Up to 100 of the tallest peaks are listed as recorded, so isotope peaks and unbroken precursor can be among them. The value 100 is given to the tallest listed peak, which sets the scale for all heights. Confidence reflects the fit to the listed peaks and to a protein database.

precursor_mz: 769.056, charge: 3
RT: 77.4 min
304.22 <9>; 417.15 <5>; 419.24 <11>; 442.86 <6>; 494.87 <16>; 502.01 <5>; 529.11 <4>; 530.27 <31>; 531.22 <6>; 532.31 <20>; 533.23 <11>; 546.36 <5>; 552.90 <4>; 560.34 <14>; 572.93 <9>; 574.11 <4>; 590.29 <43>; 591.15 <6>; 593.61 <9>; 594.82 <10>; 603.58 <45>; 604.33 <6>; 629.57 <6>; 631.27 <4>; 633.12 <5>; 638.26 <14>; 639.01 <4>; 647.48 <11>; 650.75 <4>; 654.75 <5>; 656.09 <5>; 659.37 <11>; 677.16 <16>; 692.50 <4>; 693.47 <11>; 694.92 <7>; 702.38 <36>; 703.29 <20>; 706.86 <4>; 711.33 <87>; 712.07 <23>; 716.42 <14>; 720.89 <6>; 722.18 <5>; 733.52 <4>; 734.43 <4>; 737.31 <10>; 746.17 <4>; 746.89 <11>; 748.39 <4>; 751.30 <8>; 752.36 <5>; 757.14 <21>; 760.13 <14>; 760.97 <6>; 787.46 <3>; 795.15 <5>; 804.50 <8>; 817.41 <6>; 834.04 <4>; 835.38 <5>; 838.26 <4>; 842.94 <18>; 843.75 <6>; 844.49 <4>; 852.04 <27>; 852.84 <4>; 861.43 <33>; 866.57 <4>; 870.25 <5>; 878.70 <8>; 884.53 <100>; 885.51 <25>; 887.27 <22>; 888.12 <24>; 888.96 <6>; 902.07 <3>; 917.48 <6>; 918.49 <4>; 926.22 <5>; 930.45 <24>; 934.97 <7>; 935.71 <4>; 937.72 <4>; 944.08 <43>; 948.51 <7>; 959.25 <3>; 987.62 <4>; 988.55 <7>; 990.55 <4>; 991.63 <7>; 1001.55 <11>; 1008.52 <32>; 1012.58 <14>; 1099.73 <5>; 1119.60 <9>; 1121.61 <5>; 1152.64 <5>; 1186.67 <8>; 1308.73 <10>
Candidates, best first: {"K[+229.1629]TDDVEAMSSQPALALDER": "confident"}
Molecular formula: C93[13C]4H162N25[15N]O36S; Share of listed intensity explained: 48%; Bond coverage: 12 of 18; From protein: Microtubule-associated protein 1B (MAP1B, P46821)
Assigned peaks:
y2	304.22
y3	419.24
b7++	494.87
y4	532.31
a3	546.36
b8++	560.34
b9-H2O++	594.82
y5 or b9++	603.58
b10++	647.48
y12++	659.37
y13++	694.92
b11-H2O++	702.38
b11++	711.33
y6	716.42
b12++	760.13
y7	787.46
b14-H2O++	842.94
b14++	852.04
y8	884.53
y8 iso1	885.51
b6	917.48
b16++	944.08
b7	988.55
b17++	1001.55
y9	1012.58
y10	1099.73
b8	1119.60
y11	1186.67

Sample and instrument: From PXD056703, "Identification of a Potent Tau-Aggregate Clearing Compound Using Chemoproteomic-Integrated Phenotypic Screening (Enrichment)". The sample originates from Homo sapiens. Conditions of this sample: strain: SH-SY5Y; material: cell lysate; extract: streptavidin enrichment of probe-labelled proteins. The protease here was trypsin. The instrument in this experiment was Orbitrap Fusion Lumos; ions were fragmented by CID. Fragments were measured at unit resolution, so match them within 0.5 m/z.